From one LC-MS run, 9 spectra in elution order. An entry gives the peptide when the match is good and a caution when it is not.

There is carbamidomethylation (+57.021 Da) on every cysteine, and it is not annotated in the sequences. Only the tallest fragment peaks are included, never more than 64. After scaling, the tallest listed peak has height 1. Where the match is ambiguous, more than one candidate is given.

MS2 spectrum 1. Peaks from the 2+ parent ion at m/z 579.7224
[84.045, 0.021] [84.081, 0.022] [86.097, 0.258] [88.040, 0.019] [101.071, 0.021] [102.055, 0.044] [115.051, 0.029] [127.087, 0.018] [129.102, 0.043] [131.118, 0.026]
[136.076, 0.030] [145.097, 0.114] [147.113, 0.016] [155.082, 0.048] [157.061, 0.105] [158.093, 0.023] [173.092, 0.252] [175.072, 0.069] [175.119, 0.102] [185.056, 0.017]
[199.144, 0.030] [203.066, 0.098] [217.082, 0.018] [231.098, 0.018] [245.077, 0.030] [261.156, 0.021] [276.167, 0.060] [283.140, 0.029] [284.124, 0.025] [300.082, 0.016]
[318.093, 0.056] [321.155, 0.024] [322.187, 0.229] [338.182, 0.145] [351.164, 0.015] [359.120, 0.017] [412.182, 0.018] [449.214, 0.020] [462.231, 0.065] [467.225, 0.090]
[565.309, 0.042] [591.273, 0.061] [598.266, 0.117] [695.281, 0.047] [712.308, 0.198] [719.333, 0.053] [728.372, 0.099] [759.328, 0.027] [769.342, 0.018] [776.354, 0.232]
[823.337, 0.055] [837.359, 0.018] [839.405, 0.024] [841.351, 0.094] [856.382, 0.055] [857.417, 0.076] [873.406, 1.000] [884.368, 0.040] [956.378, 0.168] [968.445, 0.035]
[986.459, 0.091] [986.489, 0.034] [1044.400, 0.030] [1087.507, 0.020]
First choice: SDDENMEYR
Confidence: almost certain
Also possible: none in contention
Ion assignments:
[84.045, 0.021][imm E-H2O] [84.081, 0.022][?] [86.097, 0.258][?] [88.040, 0.019][imm D] [101.071, 0.021][?] [102.055, 0.044][imm E] [115.051, 0.029][?] [127.087, 0.018][?] [129.102, 0.043][?] [131.118, 0.026][?]
[136.076, 0.030][imm Y] [145.097, 0.114][?] [147.113, 0.016][?] [155.082, 0.048][?] [157.061, 0.105][?] [158.093, 0.023][y1-NH3] [173.092, 0.252][?] [175.072, 0.069][a2] [175.119, 0.102][y1] [185.056, 0.017][b2-H2O]
[199.144, 0.030][?] [203.066, 0.098][b2] [217.082, 0.018][?] [231.098, 0.018][?] [245.077, 0.030][?] [261.156, 0.021][?] [276.167, 0.060][?] [283.140, 0.029][?] [284.124, 0.025][?] [300.082, 0.016][b3-H2O]
[318.093, 0.056][b3] [321.155, 0.024][y2-NH3] [322.187, 0.229][?] [338.182, 0.145][y2] [351.164, 0.015][?] [359.120, 0.017][int. DEN] [412.182, 0.018][?] [449.214, 0.020][y3-H2O] [462.231, 0.065][?] [467.225, 0.090][y3]
[565.309, 0.042][?] [591.273, 0.061][?] [598.266, 0.117][y4] [695.281, 0.047][y5-NH3] [712.308, 0.198][y5] [719.333, 0.053][?] [728.372, 0.099][?] [759.328, 0.027][?] [769.342, 0.018][?] [776.354, 0.232][?]
[823.337, 0.055][y6-H2O] [837.359, 0.018][?] [839.405, 0.024][?] [841.351, 0.094][y6] [856.382, 0.055][?] [857.417, 0.076][?] [873.406, 1.000][?] [884.368, 0.040][?] [956.378, 0.168][y7] [968.445, 0.035][?]
[986.459, 0.091][?] [986.489, 0.034][?] [1044.400, 0.030][?] [1087.507, 0.020][?]
Likely co-fragmented peptide: TALPGQEGETR, charge 2, m/z 579.79; its peaks: b2 173.09, y2 276.17, y4 462.23, y5 591.27, y6 719.33, y7 776.35, y8 873.41, y9 986.49

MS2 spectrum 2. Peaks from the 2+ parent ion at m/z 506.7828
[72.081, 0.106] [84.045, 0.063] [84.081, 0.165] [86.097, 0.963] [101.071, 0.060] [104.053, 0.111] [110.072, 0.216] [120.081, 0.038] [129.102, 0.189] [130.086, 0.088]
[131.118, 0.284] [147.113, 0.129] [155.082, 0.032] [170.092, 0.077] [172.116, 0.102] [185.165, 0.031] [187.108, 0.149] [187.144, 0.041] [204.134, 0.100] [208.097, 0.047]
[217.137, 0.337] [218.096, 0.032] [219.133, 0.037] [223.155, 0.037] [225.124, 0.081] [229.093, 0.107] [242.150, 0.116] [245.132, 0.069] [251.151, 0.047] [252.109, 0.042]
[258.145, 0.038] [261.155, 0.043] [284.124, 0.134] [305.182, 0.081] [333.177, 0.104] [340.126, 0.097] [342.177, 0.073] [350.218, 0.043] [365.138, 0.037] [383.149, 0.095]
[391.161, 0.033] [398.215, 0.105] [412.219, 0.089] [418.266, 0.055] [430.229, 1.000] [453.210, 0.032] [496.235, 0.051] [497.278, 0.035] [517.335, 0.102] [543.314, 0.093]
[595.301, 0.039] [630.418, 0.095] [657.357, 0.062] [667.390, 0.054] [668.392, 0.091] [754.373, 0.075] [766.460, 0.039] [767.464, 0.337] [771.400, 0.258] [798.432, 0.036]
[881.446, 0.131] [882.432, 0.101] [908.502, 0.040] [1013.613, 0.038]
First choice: NMHIVLTGK
Confidence: almost certain
Also possible: none in contention
Ion assignments:
[72.081, 0.106][imm V] [84.045, 0.063][?] [84.081, 0.165][imm K-NH3] [86.097, 0.963][imm L/I] [101.071, 0.060][?] [104.053, 0.111][imm M] [110.072, 0.216][imm H] [120.081, 0.038][?] [129.102, 0.189][y1-H2O] [130.086, 0.088][y1-NH3]
[131.118, 0.284][?] [147.113, 0.129][y1] [155.082, 0.032][?] [170.092, 0.077][?] [172.116, 0.102][?] [185.165, 0.031][?] [187.108, 0.149][y2-NH3] [187.144, 0.041][?] [204.134, 0.100][y2] [208.097, 0.047][?]
[217.137, 0.337][?] [218.096, 0.032][a2] [219.133, 0.037][?] [223.155, 0.037][?] [225.124, 0.081][?] [229.093, 0.107][?] [242.150, 0.116][?] [245.132, 0.069][?] [251.151, 0.047][?] [252.109, 0.042][?]
[258.145, 0.038][?] [261.155, 0.043][?] [284.124, 0.134][?] [305.182, 0.081][y3] [333.177, 0.104][?] [340.126, 0.097][?] [342.177, 0.073][?] [350.218, 0.043][int. HIV] [365.138, 0.037][b3-H2O] [383.149, 0.095][b3]
[391.161, 0.033][?] [398.215, 0.105][?] [412.219, 0.089][?] [418.266, 0.055][y4] [430.229, 1.000][?] [453.210, 0.032][?] [496.235, 0.051][b4] [497.278, 0.035][?] [517.335, 0.102][y5] [543.314, 0.093][?]
[595.301, 0.039][b5] [630.418, 0.095][y6] [657.357, 0.062][?] [667.390, 0.054][?] [668.392, 0.091][?] [754.373, 0.075][?] [766.460, 0.039][?] [767.464, 0.337][?] [771.400, 0.258][?] [798.432, 0.036][?]
[881.446, 0.131][?] [882.432, 0.101][?] [908.502, 0.040][?] [1013.613, 0.038][?]

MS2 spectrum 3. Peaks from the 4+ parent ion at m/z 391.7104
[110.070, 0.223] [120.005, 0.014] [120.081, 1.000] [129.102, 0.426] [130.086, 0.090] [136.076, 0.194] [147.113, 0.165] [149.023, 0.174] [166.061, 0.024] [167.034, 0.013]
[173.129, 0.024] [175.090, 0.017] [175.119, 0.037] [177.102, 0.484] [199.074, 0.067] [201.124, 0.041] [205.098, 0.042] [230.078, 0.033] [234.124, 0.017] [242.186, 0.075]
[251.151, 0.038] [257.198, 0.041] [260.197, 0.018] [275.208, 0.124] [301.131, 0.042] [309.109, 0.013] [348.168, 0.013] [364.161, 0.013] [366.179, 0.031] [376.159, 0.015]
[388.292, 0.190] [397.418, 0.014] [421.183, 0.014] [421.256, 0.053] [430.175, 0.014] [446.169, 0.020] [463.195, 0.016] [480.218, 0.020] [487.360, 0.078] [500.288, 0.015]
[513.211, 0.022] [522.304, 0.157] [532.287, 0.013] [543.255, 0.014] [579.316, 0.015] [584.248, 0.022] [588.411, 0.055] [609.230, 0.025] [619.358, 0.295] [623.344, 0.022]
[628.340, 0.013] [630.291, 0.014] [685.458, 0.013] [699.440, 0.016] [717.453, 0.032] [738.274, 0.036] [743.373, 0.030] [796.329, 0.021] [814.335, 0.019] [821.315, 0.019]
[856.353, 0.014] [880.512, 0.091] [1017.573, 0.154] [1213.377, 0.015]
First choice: GFNDIHYETVIKK
Confidence: almost certain
Also possible: none in contention
Ion assignments:
[110.070, 0.223][imm H] [120.005, 0.014][?] [120.081, 1.000][imm F] [129.102, 0.426][y1-H2O] [130.086, 0.090][y1-NH3] [136.076, 0.194][imm Y] [147.113, 0.165][y1] [149.023, 0.174][?] [166.061, 0.024][?] [167.034, 0.013][?]
[173.129, 0.024][int. TV-CO] [175.090, 0.017][?] [175.119, 0.037][?] [177.102, 0.484][a2] [199.074, 0.067][?] [201.124, 0.041][int. TV] [205.098, 0.042][b2] [230.078, 0.033][int. ND] [234.124, 0.017][?] [242.186, 0.075][int. IK]
[251.151, 0.038][int. IH] [257.198, 0.041][y2-H2O] [260.197, 0.018][?] [275.208, 0.124][y2] [301.131, 0.042][b3-H2O] [309.109, 0.013][?] [348.168, 0.013][?] [364.161, 0.013][?] [366.179, 0.031][int. DIH] [376.159, 0.015][?]
[388.292, 0.190][y3] [397.418, 0.014][?] [421.183, 0.014][?] [421.256, 0.053][?] [430.175, 0.014][int. HYE] [446.169, 0.020][?] [463.195, 0.016][?] [480.218, 0.020][int. NDIH] [487.360, 0.078][y4] [500.288, 0.015][y8-H2O(2+)]
[513.211, 0.022][?] [522.304, 0.157][?] [532.287, 0.013][?] [543.255, 0.014][int. IHYE] [579.316, 0.015][?] [584.248, 0.022][?] [588.411, 0.055][y5] [609.230, 0.025][?] [619.358, 0.295][?] [623.344, 0.022][y10(2+)]
[628.340, 0.013][?] [630.291, 0.014][?] [685.458, 0.013][?] [699.440, 0.016][y6-H2O] [717.453, 0.032][y6] [738.274, 0.036][?] [743.373, 0.030][?] [796.329, 0.021][?] [814.335, 0.019][?] [821.315, 0.019][?]
[856.353, 0.014][?] [880.512, 0.091][y7] [1017.573, 0.154][y8] [1213.377, 0.015][?]

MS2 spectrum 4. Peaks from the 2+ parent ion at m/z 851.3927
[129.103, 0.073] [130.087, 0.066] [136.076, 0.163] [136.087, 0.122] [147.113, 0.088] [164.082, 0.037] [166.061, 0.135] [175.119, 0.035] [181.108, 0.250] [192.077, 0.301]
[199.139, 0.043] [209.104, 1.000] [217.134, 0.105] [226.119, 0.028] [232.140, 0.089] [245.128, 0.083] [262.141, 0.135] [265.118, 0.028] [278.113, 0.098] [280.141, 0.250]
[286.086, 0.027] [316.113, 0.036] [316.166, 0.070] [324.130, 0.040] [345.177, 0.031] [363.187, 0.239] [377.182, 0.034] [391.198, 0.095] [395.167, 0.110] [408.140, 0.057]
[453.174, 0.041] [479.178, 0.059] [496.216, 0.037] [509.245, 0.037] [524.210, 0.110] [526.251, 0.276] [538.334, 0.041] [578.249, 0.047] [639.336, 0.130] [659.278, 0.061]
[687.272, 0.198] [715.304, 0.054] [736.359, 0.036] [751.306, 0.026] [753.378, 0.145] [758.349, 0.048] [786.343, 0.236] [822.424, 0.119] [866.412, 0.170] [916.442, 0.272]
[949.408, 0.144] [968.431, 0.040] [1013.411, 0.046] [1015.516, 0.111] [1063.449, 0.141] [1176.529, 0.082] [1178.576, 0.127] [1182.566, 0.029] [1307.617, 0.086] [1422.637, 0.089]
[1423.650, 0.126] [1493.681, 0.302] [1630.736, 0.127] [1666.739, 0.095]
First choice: AHADEYVYNLYTDK
Confidence: almost certain
Also possible: none in contention
Ion assignments:
[129.103, 0.073][y1-H2O] [130.087, 0.066][y1-NH3] [136.076, 0.163][imm Y] [136.087, 0.122][?] [147.113, 0.088][y1] [164.082, 0.037][?] [166.061, 0.135][?] [175.119, 0.035][?] [181.108, 0.250][a2] [192.077, 0.301][?]
[199.139, 0.043][?] [209.104, 1.000][b2] [217.134, 0.105][?] [226.119, 0.028][?] [232.140, 0.089][?] [245.128, 0.083][?] [262.141, 0.135][y2] [265.118, 0.028][int. YT] [278.113, 0.098][int. YN] [280.141, 0.250][b3]
[286.086, 0.027][?] [316.113, 0.036][int. ADE] [316.166, 0.070][?] [324.130, 0.040][int. HAD] [345.177, 0.031][y3-H2O] [363.187, 0.239][y3] [377.182, 0.034][int. VYN] [391.198, 0.095][int. YNL] [395.167, 0.110][b4] [408.140, 0.057][int. DEY]
[453.174, 0.041][int. HADE] [479.178, 0.059][int. ADEY] [496.216, 0.037][a5] [509.245, 0.037][?] [524.210, 0.110][b5] [526.251, 0.276][y4] [538.334, 0.041][?] [578.249, 0.047][?] [639.336, 0.130][y5] [659.278, 0.061][a6]
[687.272, 0.198][b6] [715.304, 0.054][?] [736.359, 0.036][y6-NH3] [751.306, 0.026][?] [753.378, 0.145][y6] [758.349, 0.048][a7] [786.343, 0.236][b7] [822.424, 0.119][?] [866.412, 0.170][?] [916.442, 0.272][y7]
[949.408, 0.144][b8] [968.431, 0.040][?] [1013.411, 0.046][?] [1015.516, 0.111][y8] [1063.449, 0.141][b9] [1176.529, 0.082][b10] [1178.576, 0.127][y9] [1182.566, 0.029][?] [1307.617, 0.086][y10] [1422.637, 0.089][y11]
[1423.650, 0.126][y11 M+1] [1493.681, 0.302][y12] [1630.736, 0.127][y13] [1666.739, 0.095][?]

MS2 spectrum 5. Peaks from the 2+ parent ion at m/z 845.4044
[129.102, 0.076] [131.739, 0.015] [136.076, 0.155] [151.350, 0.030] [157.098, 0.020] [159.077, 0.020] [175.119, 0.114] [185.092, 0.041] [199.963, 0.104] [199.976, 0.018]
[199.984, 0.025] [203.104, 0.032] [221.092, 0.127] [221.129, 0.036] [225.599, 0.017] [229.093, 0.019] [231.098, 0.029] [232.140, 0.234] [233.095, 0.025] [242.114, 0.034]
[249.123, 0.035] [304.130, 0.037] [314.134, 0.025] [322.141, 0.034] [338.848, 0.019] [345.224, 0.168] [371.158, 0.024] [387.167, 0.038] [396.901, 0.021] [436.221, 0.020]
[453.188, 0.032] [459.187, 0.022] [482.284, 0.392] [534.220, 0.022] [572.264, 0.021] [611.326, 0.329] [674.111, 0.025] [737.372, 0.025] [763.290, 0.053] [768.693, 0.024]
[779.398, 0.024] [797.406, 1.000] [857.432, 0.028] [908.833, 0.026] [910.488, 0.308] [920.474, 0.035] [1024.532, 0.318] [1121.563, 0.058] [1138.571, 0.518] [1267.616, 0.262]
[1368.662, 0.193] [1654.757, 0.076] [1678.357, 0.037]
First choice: YGTTENNIWEHIGR
Confidence: almost certain
Also possible: none in contention
Ion assignments:
[129.102, 0.076][?] [131.739, 0.015][?] [136.076, 0.155][imm Y] [151.350, 0.030][?] [157.098, 0.020][?] [159.077, 0.020][int. GT] [175.119, 0.114][y1] [185.092, 0.041][int. TT-H2O] [199.963, 0.104][?] [199.976, 0.018][?]
[199.984, 0.025][?] [203.104, 0.032][int. TT] [221.092, 0.127][b2] [221.129, 0.036][?] [225.599, 0.017][?] [229.093, 0.019][int. NN] [231.098, 0.029][int. TE] [232.140, 0.234][y2] [233.095, 0.025][?] [242.114, 0.034][?]
[249.123, 0.035][?] [304.130, 0.037][b3-H2O] [314.134, 0.025][?] [322.141, 0.034][b3] [338.848, 0.019][?] [345.224, 0.168][y3] [371.158, 0.024][?] [387.167, 0.038][?] [396.901, 0.021][?] [436.221, 0.020][?]
[453.188, 0.032][int. WEH] [459.187, 0.022][int. TENN] [482.284, 0.392][y4] [534.220, 0.022][b5-H2O] [572.264, 0.021][?] [611.326, 0.329][y5] [674.111, 0.025][?] [737.372, 0.025][?] [763.290, 0.053][b7-NH3] [768.693, 0.024][?]
[779.398, 0.024][y6-H2O] [797.406, 1.000][y6] [857.432, 0.028][?] [908.833, 0.026][?] [910.488, 0.308][y7] [920.474, 0.035][?] [1024.532, 0.318][y8] [1121.563, 0.058][?] [1138.571, 0.518][y9] [1267.616, 0.262][y10]
[1368.662, 0.193][y11] [1654.757, 0.076][?] [1678.357, 0.037][?]

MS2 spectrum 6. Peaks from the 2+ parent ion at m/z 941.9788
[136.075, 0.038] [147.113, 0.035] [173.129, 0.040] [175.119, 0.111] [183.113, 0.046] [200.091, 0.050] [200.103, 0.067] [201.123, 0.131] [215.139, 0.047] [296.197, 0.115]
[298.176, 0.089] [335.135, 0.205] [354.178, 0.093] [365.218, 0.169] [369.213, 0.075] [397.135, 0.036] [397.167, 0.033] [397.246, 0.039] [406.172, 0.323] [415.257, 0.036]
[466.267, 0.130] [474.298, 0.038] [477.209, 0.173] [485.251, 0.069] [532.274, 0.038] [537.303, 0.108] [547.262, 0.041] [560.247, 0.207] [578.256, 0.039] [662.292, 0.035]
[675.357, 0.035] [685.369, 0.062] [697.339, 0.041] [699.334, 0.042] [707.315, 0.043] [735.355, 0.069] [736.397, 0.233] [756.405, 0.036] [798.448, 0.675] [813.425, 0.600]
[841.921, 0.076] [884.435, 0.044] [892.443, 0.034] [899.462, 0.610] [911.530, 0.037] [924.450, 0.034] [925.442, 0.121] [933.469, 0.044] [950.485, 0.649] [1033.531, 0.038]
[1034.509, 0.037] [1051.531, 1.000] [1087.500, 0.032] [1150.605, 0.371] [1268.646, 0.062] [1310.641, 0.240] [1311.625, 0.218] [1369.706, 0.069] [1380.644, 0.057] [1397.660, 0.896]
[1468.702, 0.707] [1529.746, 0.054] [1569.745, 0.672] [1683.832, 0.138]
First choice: VTLTASCVTHGATVFYR
Confidence: almost certain
Also possible: none in contention
Ion assignments:
[136.075, 0.038][imm Y] [147.113, 0.035][?] [173.129, 0.040][a2] [175.119, 0.111][y1] [183.113, 0.046][b2-H2O] [200.091, 0.050][?] [200.103, 0.067][?] [201.123, 0.131][b2] [215.139, 0.047][int. TL] [296.197, 0.115][b3-H2O]
[298.176, 0.089][?] [335.135, 0.205][?] [354.178, 0.093][?] [365.218, 0.169][?] [369.213, 0.075][?] [397.135, 0.036][?] [397.167, 0.033][?] [397.246, 0.039][b4-H2O] [406.172, 0.323][?] [415.257, 0.036][b4]
[466.267, 0.130][?] [474.298, 0.038][?] [477.209, 0.173][?] [485.251, 0.069][y3] [532.274, 0.038][?] [537.303, 0.108][?] [547.262, 0.041][?] [560.247, 0.207][?] [578.256, 0.039][?] [662.292, 0.035][?]
[675.357, 0.035][?] [685.369, 0.062][y5] [697.339, 0.041][?] [699.334, 0.042][y12(2+)] [707.315, 0.043][?] [735.355, 0.069][?] [736.397, 0.233][?] [756.405, 0.036][y6] [798.448, 0.675][?] [813.425, 0.600][y7]
[841.921, 0.076][y15(2+)] [884.435, 0.044][?] [892.443, 0.034][y16(2+)] [899.462, 0.610][?] [911.530, 0.037][?] [924.450, 0.034][?] [925.442, 0.121][?] [933.469, 0.044][b9] [950.485, 0.649][y8] [1033.531, 0.038][y9-H2O]
[1034.509, 0.037][y9-NH3] [1051.531, 1.000][y9] [1087.500, 0.032][?] [1150.605, 0.371][y10] [1268.646, 0.062][?] [1310.641, 0.240][y11] [1311.625, 0.218][?] [1369.706, 0.069][?] [1380.644, 0.057][y12-NH3] [1397.660, 0.896][y12]
[1468.702, 0.707][y13] [1529.746, 0.054][?] [1569.745, 0.672][y14] [1683.832, 0.138][?]

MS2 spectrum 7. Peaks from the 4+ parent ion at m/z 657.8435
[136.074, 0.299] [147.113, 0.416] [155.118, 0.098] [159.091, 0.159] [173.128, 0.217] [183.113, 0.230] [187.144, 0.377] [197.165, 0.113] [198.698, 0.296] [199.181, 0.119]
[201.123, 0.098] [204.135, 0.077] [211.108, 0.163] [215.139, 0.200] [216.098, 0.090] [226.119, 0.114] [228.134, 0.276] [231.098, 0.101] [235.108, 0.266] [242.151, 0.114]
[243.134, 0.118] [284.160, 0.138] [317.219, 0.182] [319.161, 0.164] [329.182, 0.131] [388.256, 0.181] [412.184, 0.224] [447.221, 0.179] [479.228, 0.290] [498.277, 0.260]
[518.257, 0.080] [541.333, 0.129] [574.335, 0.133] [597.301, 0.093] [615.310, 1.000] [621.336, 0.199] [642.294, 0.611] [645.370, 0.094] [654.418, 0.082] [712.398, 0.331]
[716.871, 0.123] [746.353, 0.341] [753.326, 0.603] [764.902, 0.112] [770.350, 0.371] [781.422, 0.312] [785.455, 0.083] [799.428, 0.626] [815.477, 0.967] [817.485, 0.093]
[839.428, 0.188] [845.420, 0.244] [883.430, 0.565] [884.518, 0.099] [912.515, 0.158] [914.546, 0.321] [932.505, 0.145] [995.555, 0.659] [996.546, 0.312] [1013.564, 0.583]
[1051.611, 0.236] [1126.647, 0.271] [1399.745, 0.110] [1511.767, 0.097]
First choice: KIIADIYDKDAADSIIIQYGGSMK
Confidence: highly likely
Also possible: none in contention
Ion assignments:
[136.074, 0.299][imm Y] [147.113, 0.416][y1] [155.118, 0.098][?] [159.091, 0.159][?] [173.128, 0.217][?] [183.113, 0.230][?] [187.144, 0.377][?] [197.165, 0.113][?] [198.698, 0.296][?] [199.181, 0.119][?]
[201.123, 0.098][?] [204.135, 0.077][?] [211.108, 0.163][?] [215.139, 0.200][?] [216.098, 0.090][?] [226.119, 0.114][?] [228.134, 0.276][?] [231.098, 0.101][?] [235.108, 0.266][?] [242.151, 0.114][?]
[243.134, 0.118][?] [284.160, 0.138][?] [317.219, 0.182][?] [319.161, 0.164][?] [329.182, 0.131][?] [388.256, 0.181][?] [412.184, 0.224][?] [447.221, 0.179][?] [479.228, 0.290][y5] [498.277, 0.260][?]
[518.257, 0.080][?] [541.333, 0.129][b5] [574.335, 0.133][?] [597.301, 0.093][?] [615.310, 1.000][?] [621.336, 0.199][?] [642.294, 0.611][y6] [645.370, 0.094][?] [654.418, 0.082][b6] [712.398, 0.331][?]
[716.871, 0.123][b13(2+)] [746.353, 0.341][?] [753.326, 0.603][y7-NH3] [764.902, 0.112][?] [770.350, 0.371][y7] [781.422, 0.312][?] [785.455, 0.083][?] [799.428, 0.626][?] [815.477, 0.967][?] [817.485, 0.093][b7]
[839.428, 0.188][?] [845.420, 0.244][?] [883.430, 0.565][y8] [884.518, 0.099][?] [912.515, 0.158][?] [914.546, 0.321][?] [932.505, 0.145][b8] [995.555, 0.659][?] [996.546, 0.312][?] [1013.564, 0.583][?]
[1051.611, 0.236][?] [1126.647, 0.271][?] [1399.745, 0.110][?] [1511.767, 0.097][?]
Likely co-fragmented peptide: LNTLEFSNHVGLAWAGIK, charge 3, m/z 657.36; its peaks: b2 228.13, y3 317.22, b3 329.18, y4 388.26, y5 574.34, y6 645.37, y8 815.48, y9 914.55, y10 1051.61, y13 1399.75

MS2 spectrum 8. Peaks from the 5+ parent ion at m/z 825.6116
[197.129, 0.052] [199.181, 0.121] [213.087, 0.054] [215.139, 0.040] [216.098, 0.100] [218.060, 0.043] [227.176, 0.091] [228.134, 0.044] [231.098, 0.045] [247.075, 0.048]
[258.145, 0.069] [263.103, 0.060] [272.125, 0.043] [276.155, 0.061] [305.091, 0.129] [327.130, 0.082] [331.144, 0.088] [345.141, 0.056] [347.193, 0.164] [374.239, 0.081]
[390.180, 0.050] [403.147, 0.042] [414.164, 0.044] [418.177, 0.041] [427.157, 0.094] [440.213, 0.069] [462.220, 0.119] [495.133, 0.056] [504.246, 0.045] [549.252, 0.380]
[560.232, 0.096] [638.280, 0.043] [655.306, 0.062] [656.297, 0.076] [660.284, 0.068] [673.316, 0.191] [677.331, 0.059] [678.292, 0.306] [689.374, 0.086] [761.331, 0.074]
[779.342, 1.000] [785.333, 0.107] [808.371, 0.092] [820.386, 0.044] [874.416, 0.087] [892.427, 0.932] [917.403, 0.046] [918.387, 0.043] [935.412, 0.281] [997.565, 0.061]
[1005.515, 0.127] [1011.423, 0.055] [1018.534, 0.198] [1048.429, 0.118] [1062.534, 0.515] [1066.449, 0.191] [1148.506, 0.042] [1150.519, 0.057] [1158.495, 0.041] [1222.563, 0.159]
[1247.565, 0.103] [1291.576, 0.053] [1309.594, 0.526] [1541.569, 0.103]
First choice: IILPVDHVCAETFAADAKPVMVDGVDIPDNLMGMDVGAK
Confidence: about even
Also possible: none in contention
Ion assignments:
[197.129, 0.052][?] [199.181, 0.121][a2] [213.087, 0.054][?] [215.139, 0.040][?] [216.098, 0.100][?] [218.060, 0.043][?] [227.176, 0.091][b2] [228.134, 0.044][?] [231.098, 0.045][?] [247.075, 0.048][?]
[258.145, 0.069][y3-NH3] [263.103, 0.060][?] [272.125, 0.043][?] [276.155, 0.061][?] [305.091, 0.129][?] [327.130, 0.082][?] [331.144, 0.088][?] [345.141, 0.056][?] [347.193, 0.164][?] [374.239, 0.081][y4]
[390.180, 0.050][?] [403.147, 0.042][?] [414.164, 0.044][?] [418.177, 0.041][?] [427.157, 0.094][?] [440.213, 0.069][?] [462.220, 0.119][?] [495.133, 0.056][?] [504.246, 0.045][?] [549.252, 0.380][?]
[560.232, 0.096][?] [638.280, 0.043][?] [655.306, 0.062][?] [656.297, 0.076][?] [660.284, 0.068][?] [673.316, 0.191][?] [677.331, 0.059][y7] [678.292, 0.306][?] [689.374, 0.086][?] [761.331, 0.074][?]
[779.342, 1.000][?] [785.333, 0.107][?] [808.371, 0.092][y8] [820.386, 0.044][?] [874.416, 0.087][?] [892.427, 0.932][?] [917.403, 0.046][?] [918.387, 0.043][?] [935.412, 0.281][?] [997.565, 0.061][?]
[1005.515, 0.127][?] [1011.423, 0.055][?] [1018.534, 0.198][?] [1048.429, 0.118][?] [1062.534, 0.515][?] [1066.449, 0.191][?] [1148.506, 0.042][?] [1150.519, 0.057][y11] [1158.495, 0.041][?] [1222.563, 0.159][?]
[1247.565, 0.103][y12] [1291.576, 0.053][?] [1309.594, 0.526][?] [1541.569, 0.103][?]
Likely co-fragmented peptide: TNSEQLFDMVSCGLLTESDAEK, charge 3, m/z 825.37; its peaks: b2 216.10, y2 276.16, y3 347.19, y4 462.22, y5 549.25, b5 560.23, b6 673.32, y6 678.29, y7 779.34, b7 820.39, y8 892.43, b8 935.41, y9 1005.52, y10 1062.53, b9 1066.45, y11 1222.56, y12 1309.59

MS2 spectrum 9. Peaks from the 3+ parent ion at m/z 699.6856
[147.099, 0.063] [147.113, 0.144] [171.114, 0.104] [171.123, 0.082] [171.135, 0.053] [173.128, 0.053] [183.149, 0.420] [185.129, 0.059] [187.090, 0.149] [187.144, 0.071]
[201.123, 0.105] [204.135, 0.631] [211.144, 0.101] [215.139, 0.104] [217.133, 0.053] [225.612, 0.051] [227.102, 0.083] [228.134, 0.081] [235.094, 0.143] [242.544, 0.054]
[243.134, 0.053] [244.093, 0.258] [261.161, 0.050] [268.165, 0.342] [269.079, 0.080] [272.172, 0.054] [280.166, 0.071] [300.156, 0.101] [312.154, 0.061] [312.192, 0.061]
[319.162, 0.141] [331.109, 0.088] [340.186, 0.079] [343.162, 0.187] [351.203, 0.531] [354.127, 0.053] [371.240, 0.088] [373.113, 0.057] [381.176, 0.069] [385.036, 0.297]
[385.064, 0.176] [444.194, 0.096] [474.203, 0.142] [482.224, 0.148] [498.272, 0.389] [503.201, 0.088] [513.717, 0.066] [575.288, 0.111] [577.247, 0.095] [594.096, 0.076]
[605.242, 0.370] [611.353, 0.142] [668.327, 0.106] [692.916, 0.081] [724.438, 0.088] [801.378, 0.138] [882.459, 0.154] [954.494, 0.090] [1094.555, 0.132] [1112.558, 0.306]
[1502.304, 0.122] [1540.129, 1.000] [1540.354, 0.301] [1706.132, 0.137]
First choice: MMDAGVPIGLGTDDLLFFGK
Confidence: highly likely
Also possible: none in contention
Ion assignments:
[147.099, 0.063][?] [147.113, 0.144][y1] [171.114, 0.104][?] [171.123, 0.082][?] [171.135, 0.053][?] [173.128, 0.053][?] [183.149, 0.420][?] [185.129, 0.059][?] [187.090, 0.149][?] [187.144, 0.071][?]
[201.123, 0.105][?] [204.135, 0.631][y2] [211.144, 0.101][?] [215.139, 0.104][?] [217.133, 0.053][?] [225.612, 0.051][?] [227.102, 0.083][?] [228.134, 0.081][int. AGV] [235.094, 0.143][a2] [242.544, 0.054][?]
[243.134, 0.053][?] [244.093, 0.258][int. DAG] [261.161, 0.050][?] [268.165, 0.342][int. PIG] [269.079, 0.080][?] [272.172, 0.054][?] [280.166, 0.071][?] [300.156, 0.101][?] [312.154, 0.061][?] [312.192, 0.061][?]
[319.162, 0.141][?] [331.109, 0.088][?] [340.186, 0.079][?] [343.162, 0.187][int. DAGV] [351.203, 0.531][y3] [354.127, 0.053][?] [371.240, 0.088][?] [373.113, 0.057][?] [381.176, 0.069][?] [385.036, 0.297][?]
[385.064, 0.176][?] [444.194, 0.096][?] [474.203, 0.142][?] [482.224, 0.148][?] [498.272, 0.389][y4] [503.201, 0.088][?] [513.717, 0.066][?] [575.288, 0.111][?] [577.247, 0.095][a6] [594.096, 0.076][?]
[605.242, 0.370][b6] [611.353, 0.142][y5] [668.327, 0.106][?] [692.916, 0.081][?] [724.438, 0.088][y6] [801.378, 0.138][?] [882.459, 0.154][?] [954.494, 0.090][y8] [1094.555, 0.132][y10-H2O] [1112.558, 0.306][y10]
[1502.304, 0.122][?] [1540.129, 1.000][?] [1540.354, 0.301][?] [1706.132, 0.137][?]

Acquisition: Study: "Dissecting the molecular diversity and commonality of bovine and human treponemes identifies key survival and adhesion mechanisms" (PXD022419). Cell pellets lysed in SDS/DTT with heating and sonication, FASP digestion with trypsin, desalted; nanoLC on a 50 cm C18 column with a 90 min gradient; Q Exactive data-dependent top-10 HCD. Sample details: organism: Treponema phagedenis; material: cell pellet. Digestion was done with trypsin. The instrument was Q Exactive.